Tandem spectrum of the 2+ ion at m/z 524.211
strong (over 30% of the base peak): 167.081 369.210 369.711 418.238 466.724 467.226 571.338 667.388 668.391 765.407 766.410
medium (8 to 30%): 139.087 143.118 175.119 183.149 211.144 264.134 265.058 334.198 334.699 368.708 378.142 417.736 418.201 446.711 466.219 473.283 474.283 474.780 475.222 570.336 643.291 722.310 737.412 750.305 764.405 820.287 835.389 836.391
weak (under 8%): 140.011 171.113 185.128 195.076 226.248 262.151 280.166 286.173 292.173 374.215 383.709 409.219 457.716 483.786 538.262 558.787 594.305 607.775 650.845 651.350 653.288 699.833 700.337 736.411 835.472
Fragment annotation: 175.119 is y(1) +R, 262.151 is y(2) +S, 409.219 is y(3) +F, 538.262 is y(4) +E, 653.288 is y(5) +D, 820.287 is y(6) +S[Phospho], 722.310 is y(6)-H3PO4, 835.389 is y(7)-H3PO4, 418.201 is y(7)-H3PO4 2+, 446.711 is y(8)-H3PO4 2+, 475.222 is p-H3PO4 2+
Suggested sequence: GGIS[Phospho]DEFSR, probability 90%
Modified residues: phosphorylation on S4
Molecular formula: C40H63N12O19P
Theoretical neutral mass: 1046.4070 Da
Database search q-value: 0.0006
Residues whose order the peaks leave open: G1-I3

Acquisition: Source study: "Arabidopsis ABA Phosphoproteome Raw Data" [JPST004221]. The specimen is from Arabidopsis thaliana. The sample: strain: Col-0; genotype: wild type; material: root; treatment: abscisic acid (ABA); dose: 50 µM; time: 0 min; extract: phosphopeptide enrichment (HAMMOC). The digestion used trypsin. Mass spectrometer Q Exactive, fragmentation HCD.